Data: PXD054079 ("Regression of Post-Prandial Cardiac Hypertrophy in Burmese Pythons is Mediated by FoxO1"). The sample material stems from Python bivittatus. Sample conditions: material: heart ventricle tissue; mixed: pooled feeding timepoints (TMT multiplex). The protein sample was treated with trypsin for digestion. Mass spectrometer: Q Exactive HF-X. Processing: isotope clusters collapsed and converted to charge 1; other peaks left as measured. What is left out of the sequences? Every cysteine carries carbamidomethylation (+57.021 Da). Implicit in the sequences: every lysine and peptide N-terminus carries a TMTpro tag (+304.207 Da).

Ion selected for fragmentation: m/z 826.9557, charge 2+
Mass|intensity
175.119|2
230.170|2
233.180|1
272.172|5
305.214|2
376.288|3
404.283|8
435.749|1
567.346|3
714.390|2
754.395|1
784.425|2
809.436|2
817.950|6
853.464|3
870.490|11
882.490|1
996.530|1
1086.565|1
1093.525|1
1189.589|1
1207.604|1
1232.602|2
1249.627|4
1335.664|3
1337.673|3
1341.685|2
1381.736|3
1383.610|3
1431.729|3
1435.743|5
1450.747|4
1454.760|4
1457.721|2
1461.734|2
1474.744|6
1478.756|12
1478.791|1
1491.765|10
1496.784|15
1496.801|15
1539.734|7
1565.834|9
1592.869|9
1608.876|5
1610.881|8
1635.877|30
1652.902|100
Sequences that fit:
#1 VYTDVNTQRPR (firm)
Modified residues: only the fixed ones
Chemical formula: C65[13C]7H118N20[15N]2O22
Precursor error: +0.1 ppm
From protein: Casein kinase II subunit alpha-like (LOC103065528, A0A9F5JBU2)
Location: 11-21
Order not shown by the fragments: T3-D4, T7-R9
Ions assigned: 1652.902 is parent, 870.490 is y7, 404.283 is b1, 817.950 is parent-H2O²⁺, 272.172 is y2, 1249.627 is y10, 376.288 is a1, 1381.736 is b9, 853.464 is y7-NH3, 567.346 is b2, 1232.602 is y10-NH3, 305.214 is whole tag, 175.119 is y1, 1086.565 is y9, 1478.791 is b10, 882.490 is b5, 435.749 is y7²⁺, 996.530 is b6, 754.395 is y6-NH3